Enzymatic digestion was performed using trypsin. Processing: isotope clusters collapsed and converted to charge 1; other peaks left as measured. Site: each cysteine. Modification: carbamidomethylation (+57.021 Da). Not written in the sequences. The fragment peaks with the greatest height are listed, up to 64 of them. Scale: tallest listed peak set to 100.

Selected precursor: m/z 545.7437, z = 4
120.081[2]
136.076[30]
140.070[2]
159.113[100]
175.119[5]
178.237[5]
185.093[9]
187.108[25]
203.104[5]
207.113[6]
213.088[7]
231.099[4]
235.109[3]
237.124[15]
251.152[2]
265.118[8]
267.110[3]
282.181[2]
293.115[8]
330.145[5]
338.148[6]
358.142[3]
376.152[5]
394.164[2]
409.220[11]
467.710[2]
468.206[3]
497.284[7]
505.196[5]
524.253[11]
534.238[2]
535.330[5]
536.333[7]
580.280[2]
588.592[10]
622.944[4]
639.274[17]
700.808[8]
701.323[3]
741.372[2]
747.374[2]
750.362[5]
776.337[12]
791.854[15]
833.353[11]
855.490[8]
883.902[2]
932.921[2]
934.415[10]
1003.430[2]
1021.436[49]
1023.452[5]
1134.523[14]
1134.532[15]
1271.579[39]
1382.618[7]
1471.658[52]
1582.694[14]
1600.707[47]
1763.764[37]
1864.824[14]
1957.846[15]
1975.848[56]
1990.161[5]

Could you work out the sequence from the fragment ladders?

Charge 4+ and m/z 545.7437 put the neutral mass of the precursor at 2178.946 Da.

y ladder from the C-terminus, baseline water + proton = 19.018:
y1 175.119: +156.101 = R
y3 409.220: +234.101 = a gap, perhaps A + Y, or F + S, or H + P
y4 524.253: +115.033 = D
y5 639.274: +115.021 = D
y6 776.337: +137.063 = H
y7 833.353: +57.016 = G
y8 934.415: +101.062 = T
y9 1021.436: +87.021 = S
y10 1134.523: +113.087 = L/I
y11 1271.579: +137.056 = H
y13 1471.658: +200.079 = a gap, perhaps A + E
y14 1600.707: +129.049 = E
y15 1763.764: +163.057 = Y
y16 1864.824: +101.060 = T
MH+ - last y ion: 315.13 = a gap, perhaps E + W

Partial sequence: {315.13}TYE{200.079}HLSTGHDD{234.101}R. I and L are not distinguished.

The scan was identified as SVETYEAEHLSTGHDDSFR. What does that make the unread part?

The gap of 315.13 is SVE, calculated 315.143.
The gap of 200.079 is AE, calculated 200.080.
The gap of 234.101 is SF, calculated 234.100.
The peptide's calculated mass is 2178.945 Da.

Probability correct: 99%
Peaks accounted for: y1+ = 175.119; y3+ = 409.220; y4+ = 524.253; y5+ = 639.274; y6+ = 776.337; y7+ = 833.353; y8+ = 934.415; y8++ = 467.710; y9+ = 1021.436; y10+ = 1134.523; y11+ = 1271.579; y12++ = 700.808; y13+ = 1471.658; y14+ = 1600.707; y14+++ = 534.238; y15+ = 1763.764; y15+++ = 588.592; y16+ = 1864.824; y16++ = 932.921; b2+ = 187.108; b18++ = 1003.430; y12-H2O+ = 1382.618; y14-H2O+ = 1582.694; y14-H2O++ = 791.854; y17-H2O+ = 1975.848; a2+ = 159.113; internal ET-CO = 203.104; internal SF-CO = 207.113; internal ET-H2O = 213.088; internal ET = 231.099; internal SF = 235.109; internal TY-CO = 237.124; internal HL = 251.152; internal TY = 265.118; internal EH = 267.110; internal YE = 293.115; internal AEH = 338.148; internal ETY-H2O = 376.152; internal ETY = 394.164; immonium F = 120.081; immonium Y = 136.076